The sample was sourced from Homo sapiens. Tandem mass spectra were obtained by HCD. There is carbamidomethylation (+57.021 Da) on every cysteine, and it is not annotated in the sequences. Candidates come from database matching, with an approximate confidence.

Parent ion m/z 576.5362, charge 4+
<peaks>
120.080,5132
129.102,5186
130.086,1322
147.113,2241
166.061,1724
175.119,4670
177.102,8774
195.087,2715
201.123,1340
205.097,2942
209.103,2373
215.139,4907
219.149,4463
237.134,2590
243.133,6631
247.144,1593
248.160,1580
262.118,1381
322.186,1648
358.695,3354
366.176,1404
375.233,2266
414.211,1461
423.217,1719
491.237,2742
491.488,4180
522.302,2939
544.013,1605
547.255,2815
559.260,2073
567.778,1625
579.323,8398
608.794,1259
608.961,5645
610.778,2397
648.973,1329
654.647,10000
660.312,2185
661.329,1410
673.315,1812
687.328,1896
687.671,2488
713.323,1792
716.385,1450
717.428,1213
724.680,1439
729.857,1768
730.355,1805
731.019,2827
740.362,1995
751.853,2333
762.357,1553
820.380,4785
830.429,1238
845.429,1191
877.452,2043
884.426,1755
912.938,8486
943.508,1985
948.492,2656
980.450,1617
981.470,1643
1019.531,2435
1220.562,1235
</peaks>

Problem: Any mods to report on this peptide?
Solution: None.

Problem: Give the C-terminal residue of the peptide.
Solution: Arginine, symbol R.

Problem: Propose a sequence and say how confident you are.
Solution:
  IEVHGKHEERQDEHGFISR | 99%

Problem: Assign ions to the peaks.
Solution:
120.080 imm(F)
175.119 y1
177.102 int(GF-CO)
195.087 int(HG)
201.123 int(IS)
205.097 int(GF)
215.139 a2
237.134 int(VH)
243.133 b2
358.695 y6++
366.176 int(EVH)
375.233 y3
414.211 y7-H2O++
423.217 y7++
491.237 y16++++
491.488 y16++++ isotope
522.302 y4
547.255 y13+++
579.323 y5
608.961 y15+++
654.647 y16+++
687.328 y11++
687.671 y17+++
716.385 y6
729.857 b12++
730.355 b12++ isotope
751.853 y12++
820.380 y13++
845.429 y7
884.426 y14++
912.938 y15++
981.470 y16++